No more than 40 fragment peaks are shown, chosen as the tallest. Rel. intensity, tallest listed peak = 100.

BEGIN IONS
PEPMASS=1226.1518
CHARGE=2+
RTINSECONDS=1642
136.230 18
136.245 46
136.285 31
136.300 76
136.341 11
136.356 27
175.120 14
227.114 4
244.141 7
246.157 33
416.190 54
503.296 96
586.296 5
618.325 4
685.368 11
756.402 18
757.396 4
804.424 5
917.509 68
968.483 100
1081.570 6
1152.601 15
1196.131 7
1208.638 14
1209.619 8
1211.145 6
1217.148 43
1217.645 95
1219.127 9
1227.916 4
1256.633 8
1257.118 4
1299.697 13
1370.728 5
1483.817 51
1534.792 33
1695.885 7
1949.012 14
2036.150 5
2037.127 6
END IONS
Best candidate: SRGDAVVAPDLAPGIDISVDKEAR
Confidence: near certain
Modified residues: none
Elemental formula: C104H175N31O37
Monoisotopic mass: 2450.2765 Da
Precursor error: +5.1 ppm
Intensity explained: 71%
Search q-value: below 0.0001
From protein: Chaperone protein HtpG (htpG, Q728G0)
Species: Nitratidesulfovibrio vulgaris
Measured neutral mass: 2450.289 Da
Fragment assignments: 968.483 [b10] | 503.296 [y4] | 1217.645 [parent-NH3^2] | 917.509 [y8] | 416.190 [b4] | 1483.817 [y14] | 1217.148 [parent-H2O^2] | 1534.792 [b16] | 246.157 [y2] | 756.402 [b8] | 1152.601 [b12] | 175.120 [y1] | 1949.012 [b20] | 1299.697 [y12] | 685.368 [b7] | 1695.885 [y16] | 244.141 [b2] | 1081.570 [b11] | 586.296 [b6] | 1370.728 [y13] | 804.424 [y7] | 618.325 [y5] | 227.114 [b2-NH3]

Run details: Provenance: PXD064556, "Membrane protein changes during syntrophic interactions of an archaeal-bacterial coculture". The study's record names Nitratidesulfovibrio vulgaris str. Hildenborough and Methanococcus maripaludis S2. Cleavage enzyme: trypsin. Instrument: Orbitrap Exploris 480 (fragmentation by HCD).